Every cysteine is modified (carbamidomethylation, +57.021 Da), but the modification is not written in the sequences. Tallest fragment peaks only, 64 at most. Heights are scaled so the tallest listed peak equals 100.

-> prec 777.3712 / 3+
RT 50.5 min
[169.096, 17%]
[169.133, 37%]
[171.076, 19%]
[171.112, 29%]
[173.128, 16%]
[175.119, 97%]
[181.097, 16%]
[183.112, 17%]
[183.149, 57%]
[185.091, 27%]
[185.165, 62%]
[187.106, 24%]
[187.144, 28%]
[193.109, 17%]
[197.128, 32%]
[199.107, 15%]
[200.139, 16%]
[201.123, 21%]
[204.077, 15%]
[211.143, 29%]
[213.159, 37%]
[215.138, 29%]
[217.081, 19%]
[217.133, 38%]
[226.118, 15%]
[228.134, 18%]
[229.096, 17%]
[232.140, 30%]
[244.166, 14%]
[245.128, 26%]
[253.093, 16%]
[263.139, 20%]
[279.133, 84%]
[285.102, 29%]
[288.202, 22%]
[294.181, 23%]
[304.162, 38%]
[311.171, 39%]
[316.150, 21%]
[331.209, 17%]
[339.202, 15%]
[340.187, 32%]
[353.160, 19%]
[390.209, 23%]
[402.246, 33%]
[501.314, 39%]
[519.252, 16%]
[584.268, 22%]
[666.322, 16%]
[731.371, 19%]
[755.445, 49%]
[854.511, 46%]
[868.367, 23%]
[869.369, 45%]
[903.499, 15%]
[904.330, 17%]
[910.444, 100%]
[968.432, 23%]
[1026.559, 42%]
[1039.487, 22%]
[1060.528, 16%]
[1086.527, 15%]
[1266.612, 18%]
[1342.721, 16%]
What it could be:
  HM(+15.99)PPSSGSAPVNLEPFFESAGR (90%)
Share of listed intensity explained: 24%
Backbone bonds with an ion: 10 of 21
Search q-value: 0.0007
Measured neutral mass: 2329.092 Da
Peak identities: 175.119 (y1) | 232.140 (y2) | 285.102 (b2) | 311.171 (PVN internal) | 340.187 (LEP internal) | 390.209 (y4) | 519.252 (y5) | 666.322 (y6) | 868.367 (b9) | 910.444 (y8) | 1039.487 (y9) | 1266.612 (y11)

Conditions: The digestion used trypsin. Fragment ions were generated by HCD.